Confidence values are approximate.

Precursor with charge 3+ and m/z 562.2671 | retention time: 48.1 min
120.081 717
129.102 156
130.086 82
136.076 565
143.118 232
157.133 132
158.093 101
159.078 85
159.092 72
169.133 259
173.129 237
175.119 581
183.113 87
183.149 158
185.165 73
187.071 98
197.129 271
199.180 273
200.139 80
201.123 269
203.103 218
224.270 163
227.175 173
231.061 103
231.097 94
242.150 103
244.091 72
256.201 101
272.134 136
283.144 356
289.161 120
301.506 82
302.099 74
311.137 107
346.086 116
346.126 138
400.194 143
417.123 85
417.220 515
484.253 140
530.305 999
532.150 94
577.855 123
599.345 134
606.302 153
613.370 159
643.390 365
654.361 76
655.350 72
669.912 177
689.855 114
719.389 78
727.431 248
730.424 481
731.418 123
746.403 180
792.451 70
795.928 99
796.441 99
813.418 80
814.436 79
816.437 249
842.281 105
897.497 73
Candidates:
  FYDDDADLSIIQNR (confidence 0.99)
PTMs: none | Bonds covered: 8 of 13 | Precursor neutral mass: 1683.779 Da | Peptide ends: one end was not made by the enzyme | Stretches of unproven order: F1-Y2, D3-D7
Matched peaks: 175.119 y1, 289.161 y2, 417.220 y3, 530.305 y4, 643.390 y5, 730.424 y6, 311.137 b2, 842.281 b7, 158.093 y1-NH3, 272.134 y2-NH3, 400.194 y3-NH3, 283.144 a2, 159.078 int(DA-CO), 173.129 int(LS-CO), 183.113 int(LS-H2O), 187.071 int(DA), 199.180 int(II-CO), 201.123 int(LS), 227.175 int(II), 231.061 int(DD), 242.150 int(IQ), 302.099 int(DDA), 346.086 int(DDD), 417.123 int(DDDA), 120.081 imm. F, 136.076 imm. Y

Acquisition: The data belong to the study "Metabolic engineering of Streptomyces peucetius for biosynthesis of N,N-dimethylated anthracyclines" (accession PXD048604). Species of origin: Streptomyces peucetius subsp. caesius. Digest: trypsin. Fragmentation by HCD; spectra measured on Q Exactive HF.